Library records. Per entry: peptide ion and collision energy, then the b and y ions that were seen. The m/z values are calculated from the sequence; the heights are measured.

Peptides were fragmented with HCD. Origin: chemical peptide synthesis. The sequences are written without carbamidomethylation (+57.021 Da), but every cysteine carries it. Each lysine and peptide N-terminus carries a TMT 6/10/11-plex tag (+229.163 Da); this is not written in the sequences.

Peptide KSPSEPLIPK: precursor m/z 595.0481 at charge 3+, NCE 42
237.168 7 y2++
294.218 3 b1++
337.734 9 b2++
376.276 19 y1
386.260 2 b3++
429.776 12 b4++
473.328 100 y2
494.297 30 b5++
542.824 40 b6++
586.413 7 y3
587.428 7 b1
599.366 14 b7++
655.908 1 b8++
674.460 4 b2
699.497 1 y4
796.549 3 y5
858.545 1 b4
987.588 4 b5
1197.724 2 b7

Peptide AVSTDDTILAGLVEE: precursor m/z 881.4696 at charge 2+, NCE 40
148.060 6 y1
277.103 4 y2
301.207 14 b1
376.171 2 y3
400.276 22 b2
487.308 12 b3
588.355 10 b4
703.382 23 b5
818.409 59 b6
919.457 100 b7
1032.541 45 b8
1145.625 6 b9
1216.662 2 b10
1273.684 6 b11

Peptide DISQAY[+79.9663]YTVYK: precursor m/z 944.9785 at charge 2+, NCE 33
345.197 100 b1
376.276 100 y1
458.281 61 b2
539.339 79 y2
545.313 32 b3
638.407 22 y3
673.372 35 b4
739.455 24 y4
744.409 24 b5
902.518 21 y5
987.439 15 b6
1145.548 12 y6
1150.502 10 b7
1216.585 16 y7
1251.550 4 b8
1350.618 8 b9
1431.676 19 y9
1513.681 9 b10
1544.760 7 y10

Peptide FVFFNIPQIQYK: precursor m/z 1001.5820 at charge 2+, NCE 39
376.276 49 y1
377.239 96 b1
476.307 83 b2
539.339 44 y2
623.375 63 b3
667.398 38 y3
770.444 42 b4
780.482 20 y4
813.466 2 y11++
884.487 100 b5
908.540 6 y5
997.571 35 b6
1005.593 89 y6
1118.677 7 y7
1222.682 4 b8
1232.720 5 y8
1335.766 2 b9
1379.788 3 y9
1526.857 3 y10